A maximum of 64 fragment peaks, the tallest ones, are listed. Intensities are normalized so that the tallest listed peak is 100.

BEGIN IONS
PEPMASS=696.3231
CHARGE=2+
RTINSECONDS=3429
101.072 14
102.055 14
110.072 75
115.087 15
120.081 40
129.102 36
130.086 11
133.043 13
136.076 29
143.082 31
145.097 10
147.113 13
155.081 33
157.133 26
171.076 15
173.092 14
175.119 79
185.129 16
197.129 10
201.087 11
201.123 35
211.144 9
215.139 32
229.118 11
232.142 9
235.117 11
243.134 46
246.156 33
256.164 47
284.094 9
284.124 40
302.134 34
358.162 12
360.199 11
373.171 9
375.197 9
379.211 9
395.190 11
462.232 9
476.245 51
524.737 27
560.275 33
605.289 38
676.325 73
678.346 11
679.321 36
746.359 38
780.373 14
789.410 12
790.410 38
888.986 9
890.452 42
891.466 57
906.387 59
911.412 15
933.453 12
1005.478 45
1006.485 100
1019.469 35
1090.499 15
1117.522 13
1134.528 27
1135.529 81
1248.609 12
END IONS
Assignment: ATEALC[+57.0215]WAEGQR 99%
Precursor error: +1.2 ppm; Protein's organism: Homo sapiens; Neutral mass: 1390.632 Da
Fragment ions: y1 175.12, y3 360.20, y5 560.28, y6 746.36, y7 906.39, y8 1019.47, y9 1090.50, b2 173.09, b3 302.13, b4 373.17, b2-H2O 155.08, b3-H2O 284.12, a2 145.10, Q immonium 101.07, E immonium 102.06, C(cam) immonium 133.04
Likely interfering peptide: AALEDTLAETEAR/2 at m/z 695.35, with b2 143.08, y2 246.16, b3 256.16, y3 375.20, y4 476.25, y5 605.29, y6 676.33, y7 789.41, y8 890.45, y9 1005.48, y10 1134.53

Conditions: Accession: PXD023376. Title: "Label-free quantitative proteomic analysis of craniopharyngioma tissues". Sampled organism(s): Homo sapiens. The sample: material: tumor tissue; clinical group: adamantinomatous craniopharyngioma. Digest: trypsin. Acquisition: HCD on Q Exactive Plus.